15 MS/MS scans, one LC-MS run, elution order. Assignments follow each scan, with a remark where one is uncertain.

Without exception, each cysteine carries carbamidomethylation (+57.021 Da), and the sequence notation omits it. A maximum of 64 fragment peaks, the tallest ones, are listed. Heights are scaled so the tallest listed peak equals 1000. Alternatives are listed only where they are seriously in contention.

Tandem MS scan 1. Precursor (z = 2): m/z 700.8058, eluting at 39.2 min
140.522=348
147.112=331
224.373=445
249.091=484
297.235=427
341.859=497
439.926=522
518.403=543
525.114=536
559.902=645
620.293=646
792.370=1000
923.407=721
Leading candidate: M[Oxidation]TTQMTASGAEEK
Match confidence: 90%
PTMs: oxidation on M1
Theoretical neutral mass: 1399.5959 Da
Precursor mass error: +0.8 ppm
Protein: Hypothetical zinc metalloprotease (Bd3787, Q6MGY2)
Fragment assignments: 792.370 is y(8) | 923.407 is y(9) | 620.293 is y(6) | 249.091 is b(2) | 147.112 is y(1)

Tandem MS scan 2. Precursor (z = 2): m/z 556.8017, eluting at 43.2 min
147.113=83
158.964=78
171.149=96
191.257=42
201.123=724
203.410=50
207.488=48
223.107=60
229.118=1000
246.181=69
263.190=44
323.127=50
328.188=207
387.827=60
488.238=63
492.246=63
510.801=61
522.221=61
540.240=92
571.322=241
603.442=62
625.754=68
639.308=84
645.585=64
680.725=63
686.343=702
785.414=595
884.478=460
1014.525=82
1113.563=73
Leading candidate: VEVVDSHTVK
Match confidence: 99%
PTMs: none
Theoretical neutral mass: 1111.5873 Da
Precursor mass error: +1.4 ppm
Protein: ABC-type Dipeptide transport protein, periplasmic (dppA, Q6MQU9)
Fragment assignments: 229.118 is b(2) | 201.123 is a(2) | 686.343 is y(6) | 785.414 is y(7) | 884.478 is y(8) | 571.322 is y(5) | 328.188 is b(3) | 147.113 is y(1) | 246.181 is y(2)

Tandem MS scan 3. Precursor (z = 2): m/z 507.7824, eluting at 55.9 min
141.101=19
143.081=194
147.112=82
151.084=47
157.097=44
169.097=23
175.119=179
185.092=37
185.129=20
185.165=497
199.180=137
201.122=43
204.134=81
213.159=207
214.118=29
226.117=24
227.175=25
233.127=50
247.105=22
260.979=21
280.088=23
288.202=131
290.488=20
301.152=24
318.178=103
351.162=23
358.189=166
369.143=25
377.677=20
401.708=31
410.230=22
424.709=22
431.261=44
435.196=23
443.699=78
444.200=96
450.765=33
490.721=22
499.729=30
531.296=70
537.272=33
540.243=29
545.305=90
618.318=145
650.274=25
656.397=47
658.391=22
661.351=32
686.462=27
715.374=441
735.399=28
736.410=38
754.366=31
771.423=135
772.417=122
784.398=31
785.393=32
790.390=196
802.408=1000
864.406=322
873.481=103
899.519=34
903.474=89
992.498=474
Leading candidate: VISPSNEIR
Match confidence: 99%
PTMs: none
Theoretical neutral mass: 1013.5506 Da
Precursor mass error: -0.3 ppm
Fragment assignments: 802.408 is y(7) | 185.165 is a(2) | 715.374 is y(6) | 213.159 is b(2) | 175.119 is y(1) | 358.189 is y(6)++ | 618.318 is y(5) | 288.202 is y(2) | 531.296 is y(4) | 157.097 is int. SP-CO | 201.122 is int. IS | 185.092 is int. SP | 401.708 is y(7)++ | 784.398 is y(7)-H2O | 301.152 is y(5)-NH3++
Likely interfering peptide: AAASGLNLGGGK, charge 2, m/z 508.28; its peaks: 143.081 is b(2) | 147.112 is y(1) | 204.134 is y(2) | 214.118 is b(3) | 318.178 is y(4) | 431.261 is y(5) | 545.305 is y(6) | 658.391 is y(7) | 873.481 is y(10)

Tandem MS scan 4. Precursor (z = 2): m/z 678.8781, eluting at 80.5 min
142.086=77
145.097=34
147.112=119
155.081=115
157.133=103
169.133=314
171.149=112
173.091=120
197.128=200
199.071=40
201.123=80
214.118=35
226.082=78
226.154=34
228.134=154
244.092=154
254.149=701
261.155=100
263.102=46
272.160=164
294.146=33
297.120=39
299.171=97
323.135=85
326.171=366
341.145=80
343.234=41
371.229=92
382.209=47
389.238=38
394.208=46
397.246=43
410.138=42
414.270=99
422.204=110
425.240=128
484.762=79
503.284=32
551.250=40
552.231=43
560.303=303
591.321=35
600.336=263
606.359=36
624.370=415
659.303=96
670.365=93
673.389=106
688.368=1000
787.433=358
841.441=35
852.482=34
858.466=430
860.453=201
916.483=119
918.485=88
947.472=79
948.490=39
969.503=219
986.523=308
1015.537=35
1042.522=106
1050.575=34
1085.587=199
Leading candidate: ATVVQANIGNLEK
Match confidence: 99%
PTMs: none
Theoretical neutral mass: 1355.7409 Da
Precursor mass error: +0.6 ppm
Protein: Apolipoprotein N-acyltransferase (lnt, P61032)
Fragment assignments: 254.149 is b(3)-H2O | 858.466 is y(8) | 787.433 is y(7) | 986.523 is y(9) | 560.303 is y(5) | 969.503 is y(9)-NH3 | 1085.587 is y(10) | 272.160 is b(3) | 173.091 is b(2) | 147.112 is y(1) | 155.081 is b(2)-H2O | 673.389 is y(6) | 299.171 is int. VQA | 670.365 is precursor-NH3++ | 371.229 is b(4) | 484.762 is y(9)-H2O++ | 343.234 is a(4) | 389.238 is y(3) | 841.441 is y(8)-NH3 | 145.097 is a(2) | 503.284 is y(4)

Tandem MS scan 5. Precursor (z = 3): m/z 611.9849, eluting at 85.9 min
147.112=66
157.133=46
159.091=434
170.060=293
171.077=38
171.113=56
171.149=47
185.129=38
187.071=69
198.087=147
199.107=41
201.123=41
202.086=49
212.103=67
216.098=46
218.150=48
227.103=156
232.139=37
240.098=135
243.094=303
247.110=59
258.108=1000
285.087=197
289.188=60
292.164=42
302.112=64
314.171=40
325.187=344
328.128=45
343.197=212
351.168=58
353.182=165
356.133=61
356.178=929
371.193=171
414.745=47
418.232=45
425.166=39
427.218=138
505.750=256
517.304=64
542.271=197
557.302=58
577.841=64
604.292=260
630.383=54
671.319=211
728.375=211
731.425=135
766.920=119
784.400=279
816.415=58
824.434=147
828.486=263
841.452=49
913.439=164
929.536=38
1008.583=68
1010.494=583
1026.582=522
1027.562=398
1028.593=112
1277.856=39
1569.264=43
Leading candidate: WDASGYKPTPTIVEAAK
Match confidence: 99%
PTMs: none
Theoretical neutral mass: 1832.9309 Da
Precursor mass error: +1.1 ppm
Protein: Schlafen group 3-like DNA/RNA helicase domain-containing protein (Bd2676, Q6MJU2)
Fragment assignments: 1026.582 is y(10) | 159.091 is immonium W | 828.486 is y(8) | 371.193 is int. VEAA | 198.087 is int. ASG-H2O | 824.434 is y(16)++ | 731.425 is y(7) | 766.920 is y(15)++ | 1008.583 is y(10)-H2O | 147.112 is y(1) | 517.304 is y(5) | 302.112 is b(2) | 577.841 is y(11)++ | 289.188 is y(3) | 630.383 is y(6) | 218.150 is y(2) | 414.745 is y(8)++ | 216.098 is int. ASG | 418.232 is y(4) | 201.123 is y(2)-NH3 | 929.536 is y(9)

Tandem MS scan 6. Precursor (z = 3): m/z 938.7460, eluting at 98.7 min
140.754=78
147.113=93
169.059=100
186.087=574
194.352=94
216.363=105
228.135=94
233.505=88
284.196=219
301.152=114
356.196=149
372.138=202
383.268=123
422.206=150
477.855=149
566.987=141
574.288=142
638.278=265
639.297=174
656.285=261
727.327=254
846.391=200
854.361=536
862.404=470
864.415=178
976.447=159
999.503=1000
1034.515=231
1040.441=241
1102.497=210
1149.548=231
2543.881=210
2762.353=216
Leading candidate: GQYDDVNRENLLNDQWSETDM[Oxidation]QK
Match confidence: 90%
PTMs: oxidation on M21
Theoretical neutral mass: 2813.2199 Da
Precursor mass error: -1.3 ppm
Protein: Penicillin-binding protein activator LpoB (B9G79_17215, A0A1Z3NCI4)
Fragment assignments: 186.087 is b(2) | 854.361 is y(7) | 638.278 is y(5) | 1040.441 is y(8) | 422.206 is y(3) | 169.059 is b(2)-NH3 | 147.113 is y(1)

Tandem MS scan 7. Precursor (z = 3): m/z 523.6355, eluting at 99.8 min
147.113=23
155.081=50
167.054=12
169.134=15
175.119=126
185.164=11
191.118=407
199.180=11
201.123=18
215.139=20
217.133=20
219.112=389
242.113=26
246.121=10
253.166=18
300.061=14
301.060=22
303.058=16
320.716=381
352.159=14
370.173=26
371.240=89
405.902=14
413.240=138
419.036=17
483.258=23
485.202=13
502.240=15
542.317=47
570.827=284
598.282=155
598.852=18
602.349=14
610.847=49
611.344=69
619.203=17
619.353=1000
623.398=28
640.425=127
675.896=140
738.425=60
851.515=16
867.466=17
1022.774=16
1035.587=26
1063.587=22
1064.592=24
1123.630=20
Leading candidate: AFLPGSQIDLRPVR
Match confidence: 99%
PTMs: none
Theoretical neutral mass: 1567.8835 Da
Precursor mass error: +0.8 ppm
Fragment assignments: 619.353 is y(11)++ | 191.118 is a(2) | 219.112 is b(2) | 320.716 is y(5)++ | 570.827 is y(10)++ | 598.282 is int. PGSQID | 675.896 is y(12)++ | 413.240 is y(11)+++ | 640.425 is y(5) | 175.119 is y(1) | 371.240 is y(3) | 611.344 is y(11)-NH3++ isotope | 738.425 is y(6)-NH3 | 155.081 is int. PG | 610.847 is y(11)-NH3++ | 542.317 is y(9)++ | 623.398 is y(5)-NH3 | 370.173 is int. PGSQ | 242.113 is int. PGS | 483.258 is int. PGSQI | 1123.630 is y(10)-NH3 | 851.515 is y(7)-NH3

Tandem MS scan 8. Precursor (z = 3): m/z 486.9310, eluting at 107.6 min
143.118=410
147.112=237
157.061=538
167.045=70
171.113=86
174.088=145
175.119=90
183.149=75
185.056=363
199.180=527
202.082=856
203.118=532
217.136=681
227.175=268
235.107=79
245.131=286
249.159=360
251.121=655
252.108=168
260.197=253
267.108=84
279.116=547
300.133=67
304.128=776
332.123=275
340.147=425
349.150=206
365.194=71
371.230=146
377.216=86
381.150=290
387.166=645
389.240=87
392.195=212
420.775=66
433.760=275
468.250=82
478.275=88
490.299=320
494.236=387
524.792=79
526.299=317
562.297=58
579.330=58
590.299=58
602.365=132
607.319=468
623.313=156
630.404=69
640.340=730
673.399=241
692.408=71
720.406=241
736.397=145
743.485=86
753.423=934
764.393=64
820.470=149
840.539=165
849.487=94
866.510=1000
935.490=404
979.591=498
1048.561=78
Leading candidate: SNFMILINHELK
Match confidence: 99%
PTMs: none
Theoretical neutral mass: 1457.7701 Da
Precursor mass error: +0.8 ppm
Fragment assignments: 866.510 is y(7) | 753.423 is y(6) | 202.082 is b(2) | 640.340 is y(5) | 979.591 is y(8) | 494.236 is int. INHE | 185.056 is b(2)-NH3 | 490.299 is y(8)++ | 526.299 is y(4) | 381.150 is int. NHE | 332.123 is b(3)-NH3 | 433.760 is y(7)++ | 260.197 is y(2) | 147.112 is y(1) | 349.150 is b(3) | 623.313 is y(5)-NH3 | 371.230 is y(3)-H2O | 736.397 is y(6)-NH3 | 174.088 is a(2) | 849.487 is y(7)-NH3 | 478.275 is int. LINH | 389.240 is y(3) | 377.216 is y(6)++ | 365.194 is int. INH

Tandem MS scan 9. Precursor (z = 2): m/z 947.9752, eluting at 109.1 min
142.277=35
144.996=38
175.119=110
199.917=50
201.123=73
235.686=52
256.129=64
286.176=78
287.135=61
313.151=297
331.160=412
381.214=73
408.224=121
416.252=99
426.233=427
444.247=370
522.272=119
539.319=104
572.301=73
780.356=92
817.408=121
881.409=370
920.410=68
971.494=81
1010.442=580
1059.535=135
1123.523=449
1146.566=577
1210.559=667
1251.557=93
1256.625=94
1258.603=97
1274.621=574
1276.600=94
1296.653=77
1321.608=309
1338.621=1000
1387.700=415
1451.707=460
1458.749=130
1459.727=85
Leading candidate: IGTTAIQSIETEESM[Oxidation]IR
Match confidence: 99%
PTMs: oxidation on M15
Theoretical neutral mass: 1893.9354 Da
Precursor mass error: +0.3 ppm
Protein: Protein-tyrosine phosphatase 2 (Bd1204, Q6MNP0)
Fragment assignments: 1338.621 is y(11) | 1210.559 is y(10) | 1010.442 is y(8) | 1146.566 is y(10)-CH4SO | 1274.621 is y(11)-CH4SO | 1451.707 is y(12) | 1123.523 is y(9) | 426.233 is b(5)-H2O | 1387.700 is y(12)-CH4SO | 331.160 is int. GTTA | 444.247 is b(5) | 881.409 is y(7) | 1321.608 is y(11)-NH3 | 1059.535 is y(9)-CH4SO | 1458.749 is y(13)-CH4SO | 817.408 is y(7)-CH4SO | 522.272 is y(4) | 175.119 is y(1) | 539.319 is b(6)-H2O | 416.252 is a(5) | 780.356 is y(6) | 286.176 is int. TAI | 201.123 is int. SI

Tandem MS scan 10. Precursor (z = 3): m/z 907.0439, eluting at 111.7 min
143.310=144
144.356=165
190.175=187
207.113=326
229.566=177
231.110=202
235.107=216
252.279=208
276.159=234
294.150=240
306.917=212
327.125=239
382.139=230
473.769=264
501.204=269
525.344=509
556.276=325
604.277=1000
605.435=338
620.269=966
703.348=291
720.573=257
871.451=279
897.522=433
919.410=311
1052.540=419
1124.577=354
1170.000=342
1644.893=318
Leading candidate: AYM[Oxidation]WDQSGM[Oxidation]GDHFEITDVPNDMK
Match confidence: 55%
Fragment assignments: 604.277 is y(5) | 207.113 is a(2) | 919.410 is y(8) | 703.348 is y(6) | 382.139 is b(3) | 235.107 is b(2)

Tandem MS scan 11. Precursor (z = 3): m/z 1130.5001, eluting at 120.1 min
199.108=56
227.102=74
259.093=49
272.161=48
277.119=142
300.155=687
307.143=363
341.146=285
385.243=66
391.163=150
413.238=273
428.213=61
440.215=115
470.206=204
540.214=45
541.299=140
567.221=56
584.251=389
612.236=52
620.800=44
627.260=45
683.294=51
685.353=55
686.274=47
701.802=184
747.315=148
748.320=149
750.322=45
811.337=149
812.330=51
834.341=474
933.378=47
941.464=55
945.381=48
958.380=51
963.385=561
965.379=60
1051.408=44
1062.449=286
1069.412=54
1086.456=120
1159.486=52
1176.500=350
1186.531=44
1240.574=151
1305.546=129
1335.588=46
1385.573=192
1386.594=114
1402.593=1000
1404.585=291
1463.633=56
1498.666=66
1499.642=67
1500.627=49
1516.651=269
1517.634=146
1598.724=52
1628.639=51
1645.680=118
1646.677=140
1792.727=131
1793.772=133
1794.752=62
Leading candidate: ADIIQGSQQNNAEEVFENPENVESYNYCK
Match confidence: 99%
PTMs: only the fixed ones
Theoretical neutral mass: 3388.4790 Da
Precursor mass error: -0.2 ppm
Protein: HD-GYP domain-containing protein (Bd1817, Q6MM30)
Fragment assignments: 1402.593 is y(11) | 300.155 is b(3) | 963.385 is y(7) | 834.341 is y(6) | 584.251 is y(4) | 307.143 is y(2) | 1176.500 is y(9) | 1062.449 is y(8) | 341.146 is int. ENP | 413.238 is b(4) | 1516.651 is y(12) | 470.206 is y(3) | 1385.573 is y(11)-NH3 | 701.802 is y(11)++ | 1240.574 is b(12) | 391.163 is int. FEN | 747.315 is y(5) | 277.119 is int. FE | 541.299 is b(5) | 1646.677 is y(13) isotope | 1792.727 is y(14) | 1305.546 is y(10) | 1645.680 is y(13) | 440.215 is int. PENV | 227.102 is int. PE | 385.243 is a(4) | 1498.666 is b(14) | 199.108 is int. PE-CO | 567.221 is y(4)-NH3 | 941.464 is b(9) | 685.353 is b(7) | 1159.486 is y(9)-NH3 | 1628.639 is y(13)-NH3 | 259.093 is int. EE | 272.161 is a(3) | 945.381 is y(7)-H2O | 750.322 is y(12)-NH3++

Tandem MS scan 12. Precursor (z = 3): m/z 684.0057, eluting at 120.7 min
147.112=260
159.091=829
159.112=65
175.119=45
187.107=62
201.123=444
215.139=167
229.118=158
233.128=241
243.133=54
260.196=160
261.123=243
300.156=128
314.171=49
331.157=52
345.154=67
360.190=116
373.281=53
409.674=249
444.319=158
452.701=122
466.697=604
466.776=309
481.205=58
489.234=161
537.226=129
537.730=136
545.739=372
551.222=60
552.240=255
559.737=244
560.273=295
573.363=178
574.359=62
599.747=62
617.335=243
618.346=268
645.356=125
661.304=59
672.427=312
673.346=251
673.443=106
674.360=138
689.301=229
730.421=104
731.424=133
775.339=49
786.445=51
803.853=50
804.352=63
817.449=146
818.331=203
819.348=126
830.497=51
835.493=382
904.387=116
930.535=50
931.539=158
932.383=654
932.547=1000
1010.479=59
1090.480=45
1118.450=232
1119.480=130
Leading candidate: DLDHAHENWPYVEALLK
Match confidence: 99%
PTMs: none
Theoretical neutral mass: 2048.9956 Da
Precursor mass error: -0.2 ppm
Protein: PLD phosphodiesterase domain-containing protein (B9G79_12495, A0A1Z3NA63)
Fragment assignments: 932.547 is y(8) | 159.091 is immonium W | 932.383 is b(8) | 466.697 is b(8)++ | 201.123 is a(2) | 835.493 is y(7) | 672.427 is y(6) | 466.776 is y(8)++ | 560.273 is int. PYVEA | 147.112 is y(1) | 552.240 is b(5) | 409.674 is b(7)++ | 559.737 is b(9)++ | 261.123 is int. PY | 233.128 is int. PY-CO | 1118.450 is b(9) | 689.301 is b(6) | 818.331 is b(7) | 573.363 is y(5) | 489.234 is int. PYVE | 260.196 is y(2) | 229.118 is b(2) | 444.319 is y(4) | 300.156 is int. VEA | 360.190 is int. PYV | 904.387 is a(8) | 345.154 is b(6)++ | 804.352 is b(13)++ isotope | 599.747 is b(10)-NH3++ | 551.222 is b(9)-NH3++ | 661.304 is a(6) | 481.205 is b(4) | 373.281 is y(3) | 803.853 is b(13)++ | 314.171 is int. EAL

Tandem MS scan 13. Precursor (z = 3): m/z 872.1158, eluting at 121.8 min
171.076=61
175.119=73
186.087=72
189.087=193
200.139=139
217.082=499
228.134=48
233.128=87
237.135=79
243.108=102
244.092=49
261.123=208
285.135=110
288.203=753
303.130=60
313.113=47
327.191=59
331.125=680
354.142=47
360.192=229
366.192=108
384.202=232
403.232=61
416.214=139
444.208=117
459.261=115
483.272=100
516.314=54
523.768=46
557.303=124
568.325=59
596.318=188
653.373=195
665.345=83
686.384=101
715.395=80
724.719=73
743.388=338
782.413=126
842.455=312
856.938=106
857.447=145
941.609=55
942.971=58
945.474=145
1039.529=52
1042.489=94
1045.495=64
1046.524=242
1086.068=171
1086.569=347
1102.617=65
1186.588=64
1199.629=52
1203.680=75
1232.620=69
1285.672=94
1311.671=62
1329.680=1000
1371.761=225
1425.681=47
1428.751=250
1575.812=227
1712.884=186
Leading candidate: SENLPYVVHFVPSVTYEHIDLR
Match confidence: 99%
PTMs: none
Theoretical neutral mass: 2613.3227 Da
Precursor mass error: +1.1 ppm
Protein: ABC transporter substrate-binding protein (B9G79_08215, A0A1Z3N7X4)
Fragment assignments: 1329.680 is y(11) | 288.203 is y(2) | 331.125 is b(3) | 217.082 is b(2) | 1086.569 is y(18)++ isotope | 743.388 is int. PYVVHF | 1428.751 is y(12) | 1046.524 is y(8) | 384.202 is int. VHF | 360.192 is int. PYV | 1575.812 is y(13) | 261.123 is int. PY | 653.373 is y(5) | 189.087 is a(2) | 596.318 is int. PYVVH | 1712.884 is y(14) | 1086.068 is y(18)++ | 945.474 is y(7) | 857.447 is y(14)++ isotope | 200.139 is int. NL-CO | 416.214 is a(4) | 782.413 is y(6) | 444.208 is b(4) | 459.261 is int. PYVV | 285.135 is int. HF | 856.938 is y(14)++ | 483.272 is int. VVHF | 1285.672 is b(11) | 233.128 is int. PY-CO | 665.345 is y(11)++ | 237.135 is int. VH | 175.119 is y(1) | 1232.620 is y(10) | 1186.588 is b(10) | 1311.671 is y(11)-H2O | 403.232 is y(3) | 303.130 is a(3) | 327.191 is y(5)++ | 516.314 is y(4) | 1039.529 is b(9) | 1199.629 is y(20)++ | 244.092 is int. EN | 228.134 is int. NL | 313.113 is b(3)-H2O | 523.768 is y(8)++

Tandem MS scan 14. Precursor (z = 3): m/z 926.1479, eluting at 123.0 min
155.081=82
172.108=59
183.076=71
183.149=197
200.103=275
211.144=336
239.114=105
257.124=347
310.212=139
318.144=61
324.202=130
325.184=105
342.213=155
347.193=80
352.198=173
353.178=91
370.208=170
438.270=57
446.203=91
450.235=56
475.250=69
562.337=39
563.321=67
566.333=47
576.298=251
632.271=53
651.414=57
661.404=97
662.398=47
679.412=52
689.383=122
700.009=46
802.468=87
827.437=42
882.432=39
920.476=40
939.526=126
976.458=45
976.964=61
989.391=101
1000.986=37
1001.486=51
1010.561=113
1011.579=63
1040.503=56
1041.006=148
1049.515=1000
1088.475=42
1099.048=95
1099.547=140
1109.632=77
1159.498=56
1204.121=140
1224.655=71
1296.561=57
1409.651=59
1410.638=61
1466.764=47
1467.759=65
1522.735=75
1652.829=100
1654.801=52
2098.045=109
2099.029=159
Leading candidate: QAGLPLVPGYQGENQDVAHLITQAEK
Match confidence: 99%
PTMs: none
Theoretical neutral mass: 2775.4192 Da
Precursor mass error: +1.0 ppm
Protein: Pyruvate carboxylase subunit A (B9G79_01630, A0A1Z3N4F2)
Fragment assignments: 1049.515 is y(19)++ | 257.124 is b(3) | 211.144 is int. LP | 200.103 is b(2) | 576.298 is y(5) | 183.149 is int. LP-CO | 352.198 is b(4)-H2O | 370.208 is b(4) | 342.213 is a(4) | 1041.006 is y(19)-NH3++ | 1099.547 is y(20)++ isotope | 1204.121 is y(22)++ | 310.212 is int. PLV | 939.526 is y(8) | 689.383 is y(6) | 1010.561 is y(9) | 239.114 is b(3)-H2O | 1652.829 is y(15) | 661.404 is b(7)-H2O | 1099.048 is y(20)++ | 446.203 is int. PGYQ | 353.178 is b(4)-NH3 | 802.468 is y(7) | 155.081 is int. PG | 347.193 is y(3) | 1109.632 is y(10) | 183.076 is b(2)-NH3 | 1224.655 is y(11) | 475.250 is y(4) | 563.321 is b(6)-NH3 | 1467.759 is y(13) isotope | 318.144 is int. PGY | 172.108 is a(2) | 651.414 is a(7) | 450.235 is b(5)-NH3 | 1040.503 is y(19)-H2O++ | 632.271 is int. PGYQGE | 679.412 is b(7) | 1001.486 is y(18)++ isotope | 1466.764 is y(13) | 920.476 is precursor-NH3+++ | 562.337 is b(6)-H2O | 882.432 is y(16)-NH3++ | 1000.986 is y(18)++

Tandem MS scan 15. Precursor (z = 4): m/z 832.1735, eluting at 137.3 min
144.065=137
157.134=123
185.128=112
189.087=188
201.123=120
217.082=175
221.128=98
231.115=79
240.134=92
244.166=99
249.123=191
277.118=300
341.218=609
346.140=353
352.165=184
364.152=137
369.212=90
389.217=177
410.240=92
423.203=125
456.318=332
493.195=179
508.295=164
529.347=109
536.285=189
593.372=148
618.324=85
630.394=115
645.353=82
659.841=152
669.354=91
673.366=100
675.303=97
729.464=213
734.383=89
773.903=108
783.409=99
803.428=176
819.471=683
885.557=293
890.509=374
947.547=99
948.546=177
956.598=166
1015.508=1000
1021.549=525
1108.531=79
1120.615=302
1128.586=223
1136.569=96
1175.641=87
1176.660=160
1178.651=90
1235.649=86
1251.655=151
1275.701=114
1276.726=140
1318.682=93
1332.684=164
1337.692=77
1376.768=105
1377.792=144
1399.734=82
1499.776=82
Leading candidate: DTFEVFTTRPDTLFGVTFMVMAPEHPLVK
Match confidence: 90%
PTMs: none
Theoretical neutral mass: 3324.6563 Da
Precursor mass error: +2.6 ppm
Protein: Leucine--tRNA ligase (leuS, Q6MQU3)
Fragment assignments: 819.471 is y(7) | 1021.549 is y(9) | 890.509 is y(8) | 346.140 is b(3)-H2O | 456.318 is y(4) | 1120.615 is y(10) | 189.087 is a(2) | 493.195 is b(4) | 217.082 is b(2) | 1251.655 is y(11) | 593.372 is y(5) | 364.152 is b(3) | 673.366 is int. PEHPLV | 410.240 is y(7)++ | 1499.776 is y(13)
Likely interfering peptide: AIFGFIPDSDLFPPK, charge 2, m/z 832.45; its peaks: 185.128 is b(2) | 244.166 is y(2) | 341.218 is y(3) | 389.217 is b(4) | 536.285 is b(5) | 803.428 is y(7) | 1015.508 is y(9) | 1128.586 is y(10) | 1332.684 is y(12)

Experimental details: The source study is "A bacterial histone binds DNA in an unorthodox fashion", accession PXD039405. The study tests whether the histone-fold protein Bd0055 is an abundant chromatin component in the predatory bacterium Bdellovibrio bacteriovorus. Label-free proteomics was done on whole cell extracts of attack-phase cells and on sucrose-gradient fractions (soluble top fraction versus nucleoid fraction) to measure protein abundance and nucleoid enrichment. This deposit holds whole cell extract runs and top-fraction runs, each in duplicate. The sample: organism: Bdellovibrio bacteriovorus; material: cells; extract: whole cell extract; method: Q Exactive, HCD, 120 min gradient. Protease: trypsin. The data were collected using HCD fragmentation.